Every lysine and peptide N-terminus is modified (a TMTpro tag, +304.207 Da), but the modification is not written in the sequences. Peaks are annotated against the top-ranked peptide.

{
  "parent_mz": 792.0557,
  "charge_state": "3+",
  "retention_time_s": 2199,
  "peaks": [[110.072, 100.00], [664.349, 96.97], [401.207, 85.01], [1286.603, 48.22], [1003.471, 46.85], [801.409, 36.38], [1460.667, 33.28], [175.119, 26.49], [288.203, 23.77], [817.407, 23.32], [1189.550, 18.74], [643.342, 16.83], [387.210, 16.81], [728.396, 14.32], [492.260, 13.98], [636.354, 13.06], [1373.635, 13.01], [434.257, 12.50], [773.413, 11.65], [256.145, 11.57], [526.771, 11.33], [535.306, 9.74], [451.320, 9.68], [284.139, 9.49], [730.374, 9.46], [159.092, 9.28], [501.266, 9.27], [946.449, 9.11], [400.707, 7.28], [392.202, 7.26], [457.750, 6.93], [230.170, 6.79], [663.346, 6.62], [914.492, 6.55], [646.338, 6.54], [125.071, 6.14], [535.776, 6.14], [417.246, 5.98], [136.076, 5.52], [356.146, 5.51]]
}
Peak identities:
175.119,y1 +R
288.203,y2 +L
417.246,y3 +E
643.342,y5 +PE
730.374,y6 +S
817.407,y7 +S
946.449,y8 +E
1003.471,y9 +G
1189.550,y10 +W
1286.603,y11 +P
1373.635,y12 +S
1460.667,y13 +S
434.257,b1 +E
535.306,b2 +T
664.349,b3 +E
801.409,b4 +H
401.207,b4^2+
914.492,b5 +I
457.750,b5^2+
501.266,b6^2+ +S
646.338,b3-18
392.202,b4-18^2+
492.260,b6-18^2+
535.776,b7-18^2+
636.354,a3
773.413,a4
256.145,internal-PW-28
284.139,internal-PW
356.146,internal-PEE
110.072,immonium H
159.092,immonium W
Possible sequences: {"ETEHISSPWGESSPEELR": "99%"}
PTMs: only the fixed ones
Formula: C96[13C]7H157N25[15N]2O37
Error: +1.8 ppm
Explained intensity: 90%
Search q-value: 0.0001
Protein match: GATOR2 complex protein WDR59 (Wdr59, Q8C0M0)
Location: 828-845
Residues whose order the peaks leave open: P14-E15

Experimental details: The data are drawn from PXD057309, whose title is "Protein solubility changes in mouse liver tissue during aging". Derived from Mus musculus. Conditions of this sample: run type: fraction series; material: liver; fraction: 15. enzyme=trypsin. Instrument and fragmentation method: Orbitrap Exploris 480, HCD.